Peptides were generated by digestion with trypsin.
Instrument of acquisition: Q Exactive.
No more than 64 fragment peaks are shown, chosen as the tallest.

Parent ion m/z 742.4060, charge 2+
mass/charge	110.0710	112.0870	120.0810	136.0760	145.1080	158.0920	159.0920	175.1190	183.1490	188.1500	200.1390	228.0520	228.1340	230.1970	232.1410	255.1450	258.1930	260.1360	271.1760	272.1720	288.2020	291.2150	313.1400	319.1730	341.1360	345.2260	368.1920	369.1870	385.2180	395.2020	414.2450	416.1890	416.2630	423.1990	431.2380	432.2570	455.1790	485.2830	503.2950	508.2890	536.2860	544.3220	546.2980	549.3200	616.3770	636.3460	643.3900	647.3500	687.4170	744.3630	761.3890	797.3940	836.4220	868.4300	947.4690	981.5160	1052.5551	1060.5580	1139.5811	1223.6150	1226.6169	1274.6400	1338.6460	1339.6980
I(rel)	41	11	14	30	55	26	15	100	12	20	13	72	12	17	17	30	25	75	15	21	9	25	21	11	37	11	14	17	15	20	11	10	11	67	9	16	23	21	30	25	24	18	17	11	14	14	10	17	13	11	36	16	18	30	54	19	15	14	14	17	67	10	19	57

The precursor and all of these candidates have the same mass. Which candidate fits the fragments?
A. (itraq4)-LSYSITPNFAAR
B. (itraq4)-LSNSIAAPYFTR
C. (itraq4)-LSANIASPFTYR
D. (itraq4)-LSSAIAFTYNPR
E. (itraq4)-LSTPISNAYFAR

Answer: D ((itraq4)-LSSAIAFTYNPR).

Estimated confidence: 99%
Matched peaks: 175.12 (y1) | 272.17 (y2) | 797.39 (y6) | 868.43 (y7) | 981.52 (y8) | 1052.56 (y9) | 1139.58 (y10) | 1226.62 (y11) | 258.19 (b1) | 345.23 (b2) | 432.26 (b3) | 503.30 (b4) | 616.38 (b5) | 687.42 (b6) | 158.09 (y1-NH3) | 255.15 (y2-NH3) | 369.19 (y3-NH3) | 414.25 (b3-H2O) | 485.28 (b4-H2O) | 230.20 (a1) | 112.09 (imm R-NH3) | 120.08 (imm F) | 136.08 (imm Y) | 145.11 (whole tag)